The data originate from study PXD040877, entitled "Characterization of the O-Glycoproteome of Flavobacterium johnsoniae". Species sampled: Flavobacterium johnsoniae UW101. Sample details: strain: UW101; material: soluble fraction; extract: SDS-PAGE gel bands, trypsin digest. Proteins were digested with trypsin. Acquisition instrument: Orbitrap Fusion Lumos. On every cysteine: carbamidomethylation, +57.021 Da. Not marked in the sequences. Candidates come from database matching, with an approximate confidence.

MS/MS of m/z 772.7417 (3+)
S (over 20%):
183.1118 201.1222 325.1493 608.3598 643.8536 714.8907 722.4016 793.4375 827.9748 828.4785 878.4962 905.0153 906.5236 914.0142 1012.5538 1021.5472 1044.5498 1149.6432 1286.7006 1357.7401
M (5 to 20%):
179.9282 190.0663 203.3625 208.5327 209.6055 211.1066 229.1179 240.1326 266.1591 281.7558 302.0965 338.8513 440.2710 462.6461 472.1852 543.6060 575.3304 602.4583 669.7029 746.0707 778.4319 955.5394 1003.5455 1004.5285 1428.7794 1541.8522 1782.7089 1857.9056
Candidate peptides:
1. EVGGM[+15.9949]ATLLAAHKDIANPAHRK, 99%
Modifications: oxidation on M5
Theoretical neutral mass: 2315.2168 Da
Error: -5.9 ppm
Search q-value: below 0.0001
Source protein: Assimilatory nitrate reductase (NADH) beta subunit / assimilatory nitrate reductase (NADH) alpha subunit apoprotein (Fjoh_4633, A5FAY2)
Position in protein: 344-365
Observed mass: 2315.203 Da
Order taken from the database: E1-V2, G3-M5, P18-A19, H20-K22
Peak assignments: 440.2710 y3 | 608.3598 y5 | 722.4016 y6 | 793.4375 y7 | 906.5236 y8 | 1021.5472 y9 | 1149.6432 y10 | 575.3304 y10++ | 1286.7006 y11 | 643.8536 y11++ | 1357.7401 y12 | 1428.7794 y13 | 714.8907 y13++ | 1541.8522 y14 | 827.9748 y15++ | 878.4962 y16++ | 914.0142 y17++ | 1044.5498 y20++ | 229.1179 b2 | 1003.5455 y9-H2O | 1004.5285 y9-NH3 | 905.0153 y17-H2O++ | 1012.5538 y20-CH4SO++ | 211.1066 b2-H2O | 325.1493 b4-H2O | 472.1852 b5-H2O | 201.1222 a2 | 266.1591 int. HK | 828.4785 y15++ isotope